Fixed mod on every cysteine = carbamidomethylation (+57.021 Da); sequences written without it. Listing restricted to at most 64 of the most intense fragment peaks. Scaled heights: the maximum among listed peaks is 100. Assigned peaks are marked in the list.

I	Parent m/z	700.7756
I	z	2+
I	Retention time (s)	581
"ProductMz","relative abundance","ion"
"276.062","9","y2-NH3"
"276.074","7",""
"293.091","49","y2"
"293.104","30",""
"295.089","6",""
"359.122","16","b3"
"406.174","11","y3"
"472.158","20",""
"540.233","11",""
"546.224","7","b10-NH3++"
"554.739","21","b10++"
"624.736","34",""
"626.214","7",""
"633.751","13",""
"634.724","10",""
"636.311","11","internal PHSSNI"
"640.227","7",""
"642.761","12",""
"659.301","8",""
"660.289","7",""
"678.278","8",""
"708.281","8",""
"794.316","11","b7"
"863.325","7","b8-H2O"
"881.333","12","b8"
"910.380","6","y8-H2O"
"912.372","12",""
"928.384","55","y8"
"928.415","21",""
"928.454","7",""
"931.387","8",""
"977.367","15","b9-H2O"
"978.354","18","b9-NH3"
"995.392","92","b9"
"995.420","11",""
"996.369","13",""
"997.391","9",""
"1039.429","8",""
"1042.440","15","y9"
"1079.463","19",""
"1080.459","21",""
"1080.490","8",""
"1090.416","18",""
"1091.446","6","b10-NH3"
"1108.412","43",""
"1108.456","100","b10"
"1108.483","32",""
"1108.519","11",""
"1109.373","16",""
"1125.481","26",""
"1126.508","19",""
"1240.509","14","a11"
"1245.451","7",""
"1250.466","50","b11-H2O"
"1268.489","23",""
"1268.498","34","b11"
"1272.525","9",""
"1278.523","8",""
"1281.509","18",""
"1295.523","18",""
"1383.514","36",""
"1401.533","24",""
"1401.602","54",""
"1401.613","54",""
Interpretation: DDQNPHSSNICN
Probability: 99%
Monoisotopic mass: 1399.5423 Da | Precursor mass error: -4.0 ppm | Explained intensity: 43% | Protein: Alpha-lactalbumin (LALBA, P00711) | Organism: Bos taurus | Residues whose order the peaks leave open: D1-Q3, P5-S7

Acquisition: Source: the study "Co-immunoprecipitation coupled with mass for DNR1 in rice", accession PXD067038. Species sampled: Oryza sativa. Anti-Flag co-immunoprecipitation from ZH11/pAct::DNR1-Flag rice extract, 3xFlag peptide elution, SDS-PAGE, in-gel trypsin digestion; nanoLC (UltiMate 3000) Q-Exactive HF-X DDA, Mascot search. Experimental condition: strain: Zhonghua 11; genotype: pAct::DNR1-Flag transgenic; treatment: anti-Flag co-immunoprecipitation of DNR1-Flag; extract: anti-Flag immunoprecipitate, gel band. Digestion enzyme: trypsin. The method of fragmentation was CID.